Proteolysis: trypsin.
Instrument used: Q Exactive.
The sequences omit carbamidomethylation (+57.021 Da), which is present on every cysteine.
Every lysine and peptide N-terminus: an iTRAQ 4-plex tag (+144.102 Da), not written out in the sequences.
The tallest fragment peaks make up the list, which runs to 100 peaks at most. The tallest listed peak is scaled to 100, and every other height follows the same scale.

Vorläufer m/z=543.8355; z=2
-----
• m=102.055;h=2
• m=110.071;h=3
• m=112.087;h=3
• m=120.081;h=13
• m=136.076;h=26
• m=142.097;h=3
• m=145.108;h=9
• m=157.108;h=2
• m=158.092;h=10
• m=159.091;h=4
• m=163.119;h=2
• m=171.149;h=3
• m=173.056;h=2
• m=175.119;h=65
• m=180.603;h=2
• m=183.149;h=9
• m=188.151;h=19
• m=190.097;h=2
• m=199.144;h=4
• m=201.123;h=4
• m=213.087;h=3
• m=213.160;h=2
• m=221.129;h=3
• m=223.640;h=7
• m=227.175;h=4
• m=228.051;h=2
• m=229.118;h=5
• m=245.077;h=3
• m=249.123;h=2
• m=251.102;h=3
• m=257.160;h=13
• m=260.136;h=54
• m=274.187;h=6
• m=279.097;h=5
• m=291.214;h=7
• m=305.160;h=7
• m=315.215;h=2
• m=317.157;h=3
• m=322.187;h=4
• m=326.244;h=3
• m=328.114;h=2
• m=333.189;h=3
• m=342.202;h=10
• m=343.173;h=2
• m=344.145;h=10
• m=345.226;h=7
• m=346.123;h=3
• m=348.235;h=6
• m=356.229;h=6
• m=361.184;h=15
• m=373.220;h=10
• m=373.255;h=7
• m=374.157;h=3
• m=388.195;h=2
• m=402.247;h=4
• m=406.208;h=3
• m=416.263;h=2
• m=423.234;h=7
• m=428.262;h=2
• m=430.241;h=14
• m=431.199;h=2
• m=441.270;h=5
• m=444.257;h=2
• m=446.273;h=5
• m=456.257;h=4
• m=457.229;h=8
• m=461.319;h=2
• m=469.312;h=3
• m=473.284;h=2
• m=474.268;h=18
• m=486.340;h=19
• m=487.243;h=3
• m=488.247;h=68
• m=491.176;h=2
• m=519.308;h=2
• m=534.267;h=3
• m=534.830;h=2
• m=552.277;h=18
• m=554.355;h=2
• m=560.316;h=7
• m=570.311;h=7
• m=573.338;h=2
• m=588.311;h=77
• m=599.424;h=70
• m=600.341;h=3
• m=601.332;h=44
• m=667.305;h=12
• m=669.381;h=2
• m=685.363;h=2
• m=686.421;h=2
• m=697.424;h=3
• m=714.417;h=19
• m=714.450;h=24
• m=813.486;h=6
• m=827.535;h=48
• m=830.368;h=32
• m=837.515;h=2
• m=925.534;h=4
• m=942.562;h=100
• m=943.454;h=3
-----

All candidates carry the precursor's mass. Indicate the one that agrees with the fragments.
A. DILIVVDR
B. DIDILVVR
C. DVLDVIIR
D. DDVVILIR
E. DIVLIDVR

Candidate B, DIDILVVR. b and y ions that find a matching peak: 5 for A, 13 for B, 3 for C, 3 for D and 7 for E.

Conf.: very high, 99%
What each peak is: 175.12 y(1)+; 274.19 y(2)+; 373.26 y(3)+; 486.34 y(4)+; 599.42 y(5)+; 714.45 y(6)+; 827.54 y(7)+; 260.14 b(1)+; 373.22 b(2)+; 488.25 b(3)+; 601.33 b(4)+; 714.42 b(5)+; 813.49 b(6)+; 157.11 y(1)-H2O+; 158.09 y(1)-NH3+; 257.16 y(2)-NH3+; 356.23 y(3)-NH3+; 469.31 y(4)-NH3+; 697.42 y(6)-NH3+; 345.23 a(2)+; 573.34 a(4)+; 686.42 a(5)+; 534.83 p-H2O++; 171.15 int VV-CO; 199.14 int VV; 201.12 int ID-CO; 213.16 int LV; 227.18 int IL; 229.12 int ID; 326.24 int ILV; 342.20 int IDI; 441.27 int DILV; 112.09 imm(R-NH3); 145.11 whole tag